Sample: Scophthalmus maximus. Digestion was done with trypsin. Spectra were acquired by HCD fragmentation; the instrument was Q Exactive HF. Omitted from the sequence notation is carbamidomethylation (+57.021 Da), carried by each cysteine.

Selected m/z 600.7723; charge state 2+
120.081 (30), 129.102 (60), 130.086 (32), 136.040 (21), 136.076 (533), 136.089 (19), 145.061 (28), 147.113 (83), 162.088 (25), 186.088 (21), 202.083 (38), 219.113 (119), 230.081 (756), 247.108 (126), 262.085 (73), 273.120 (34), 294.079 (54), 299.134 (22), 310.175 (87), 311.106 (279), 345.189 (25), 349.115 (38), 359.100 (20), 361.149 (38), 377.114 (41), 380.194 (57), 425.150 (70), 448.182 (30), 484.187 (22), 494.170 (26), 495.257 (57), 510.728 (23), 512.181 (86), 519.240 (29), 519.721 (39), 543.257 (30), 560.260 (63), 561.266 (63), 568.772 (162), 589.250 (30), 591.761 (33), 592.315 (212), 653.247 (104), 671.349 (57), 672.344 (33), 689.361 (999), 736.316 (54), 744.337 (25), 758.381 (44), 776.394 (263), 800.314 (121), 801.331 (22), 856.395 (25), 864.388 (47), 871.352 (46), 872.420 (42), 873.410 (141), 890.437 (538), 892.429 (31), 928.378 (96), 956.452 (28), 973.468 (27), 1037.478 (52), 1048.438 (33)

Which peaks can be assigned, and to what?
147.113: y1, 310.175: y2, 495.257: y4, 592.315: y5, 689.361: y6, 345.189: y6++, 776.394: y7, 890.437: y8, 1037.478: y9, 519.240: y9++, 311.106: b2, 425.150: b3, 512.181: b4, 129.102: y1-H2O, 130.086: y1-NH3, 758.381: y7-H2O, 872.420: y8-H2O, 873.410: y8-NH3, 973.468: y9-CH4SO, 510.728: y9-NH3++, 247.108: b2-CH4SO, 361.149: b3-CH4SO, 448.182: b4-CH4SO, 494.170: b4-H2O, 484.187: a4, 568.772: parent-CH4SO++, 591.761: parent-H2O++, 186.088: int(GQ), 202.083: int(NS), 262.085: int(M(+15.99)N), 299.134: int(NSP), 349.115: int(M(+15.99)NS), 380.194: int(PPGQ), 543.257: int(PPGQY), 136.076: Imm-Y

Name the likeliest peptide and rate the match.
YM(+15.99)NSPPGQYK
P(correct): 0.99

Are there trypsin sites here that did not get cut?
There are none.

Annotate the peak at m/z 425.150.
That peak, m/z 425.150, is b3: the first 3 residues (YMN), charge 1+.

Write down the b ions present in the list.
b2, b3 and b4.